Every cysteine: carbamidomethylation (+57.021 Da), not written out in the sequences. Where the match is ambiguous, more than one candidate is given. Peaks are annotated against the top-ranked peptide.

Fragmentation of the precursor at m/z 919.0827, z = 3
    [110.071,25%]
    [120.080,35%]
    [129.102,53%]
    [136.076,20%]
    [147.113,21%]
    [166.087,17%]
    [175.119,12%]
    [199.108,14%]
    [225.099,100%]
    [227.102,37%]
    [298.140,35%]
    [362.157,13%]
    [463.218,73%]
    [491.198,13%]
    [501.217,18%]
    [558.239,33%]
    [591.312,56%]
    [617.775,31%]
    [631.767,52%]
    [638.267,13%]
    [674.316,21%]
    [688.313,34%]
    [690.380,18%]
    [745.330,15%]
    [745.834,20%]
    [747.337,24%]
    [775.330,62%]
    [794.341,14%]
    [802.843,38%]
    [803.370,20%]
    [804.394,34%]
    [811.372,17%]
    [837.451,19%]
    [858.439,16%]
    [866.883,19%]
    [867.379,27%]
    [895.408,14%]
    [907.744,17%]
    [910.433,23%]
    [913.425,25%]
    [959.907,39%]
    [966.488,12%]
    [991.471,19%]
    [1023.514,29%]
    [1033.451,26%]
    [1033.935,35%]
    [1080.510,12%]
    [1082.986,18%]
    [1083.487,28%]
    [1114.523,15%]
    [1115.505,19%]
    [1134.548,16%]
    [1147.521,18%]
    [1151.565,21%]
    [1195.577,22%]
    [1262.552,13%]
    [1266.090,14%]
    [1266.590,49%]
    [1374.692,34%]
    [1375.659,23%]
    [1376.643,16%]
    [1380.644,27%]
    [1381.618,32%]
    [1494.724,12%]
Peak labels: 166.087 [y1], 463.218 [y4], 591.312 [y5], 690.380 [y6], 837.451 [y7], 966.488 [y8], 1023.514 [y9], 1151.565 [y10], 1266.590 [y11], 1380.644 [y12], 1266.090 [y21 2+], 225.099 [b2], 362.157 [b3], 491.198 [b4], 638.267 [b5], 775.330 [b6], 501.217 [b8 2+], 558.239 [b9 2+], 1262.552 [b10], 631.767 [b10 2+], 688.313 [b11 2+], 745.330 [b12 2+], 802.843 [b13 2+], 866.883 [b14 2+], 959.907 [b16 2+], 1033.451 [b17 2+], 1082.986 [b18 2+], 1134.548 [y10-NH3], 794.341 [b13-NH3 2+], 913.425 [precursor-NH3 3+], 199.108 [int. PE-CO], 227.102 [int. PE], 298.140 [int. PEA], 110.071 [imm. H], 120.080 [imm. F], 745.834 [b12 2+ isotope], 867.379 [b14 2+ isotope], 1083.487 [b18 2+ isotope]
First choice: SHHEFHPENFLNDQGEFVKPEAF
Confidence: fairly confident
Alternative assignments: none
PTMs: none | Elemental formula: C126H171N33O38 | Bonds covered: 18 of 22 | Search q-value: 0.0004 | Observed mass: 2754.226 Da | Termini: one end was not made by the enzyme

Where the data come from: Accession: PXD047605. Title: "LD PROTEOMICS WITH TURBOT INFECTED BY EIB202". The sample is from Scophthalmus maximus. Sample details: material: liver lipid droplets; time: 48 hours post-injection; treatment: PBS injection (control). Digestion enzyme: trypsin. Data were collected with HCD fragmentation on Q Exactive HF.